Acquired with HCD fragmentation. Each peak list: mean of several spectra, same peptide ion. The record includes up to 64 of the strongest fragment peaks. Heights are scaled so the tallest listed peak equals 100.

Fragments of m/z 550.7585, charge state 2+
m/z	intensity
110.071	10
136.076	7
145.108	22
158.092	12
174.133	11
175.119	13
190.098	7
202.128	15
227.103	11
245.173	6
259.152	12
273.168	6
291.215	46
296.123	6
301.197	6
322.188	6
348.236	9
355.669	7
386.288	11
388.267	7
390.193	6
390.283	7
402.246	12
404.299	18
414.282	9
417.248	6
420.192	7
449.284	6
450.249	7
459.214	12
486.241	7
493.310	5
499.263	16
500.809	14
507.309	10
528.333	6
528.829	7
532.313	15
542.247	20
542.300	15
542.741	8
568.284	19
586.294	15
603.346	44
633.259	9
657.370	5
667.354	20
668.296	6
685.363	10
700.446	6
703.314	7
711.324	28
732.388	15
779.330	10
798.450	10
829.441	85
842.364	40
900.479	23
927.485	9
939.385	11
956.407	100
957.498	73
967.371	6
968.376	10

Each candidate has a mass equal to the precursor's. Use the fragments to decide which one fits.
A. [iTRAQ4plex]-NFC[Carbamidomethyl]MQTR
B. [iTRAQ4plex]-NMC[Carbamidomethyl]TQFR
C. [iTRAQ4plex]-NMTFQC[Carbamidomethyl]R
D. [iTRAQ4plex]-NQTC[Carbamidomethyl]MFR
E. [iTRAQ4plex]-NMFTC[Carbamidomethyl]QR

Answer B: [iTRAQ4plex]-NMC[Carbamidomethyl]TQFR.

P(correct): 99%
Ion assignments:
145.108,intact tag
158.092,y1-NH3+
175.119,y1+
259.152,b1+
322.188,y2+
390.193,b2+
450.249,y3+
542.247,p-NH3++
542.741,p-NH3++ iso1
633.259,b4-H2O+
711.324,y5+
779.330,b5+
842.364,y6+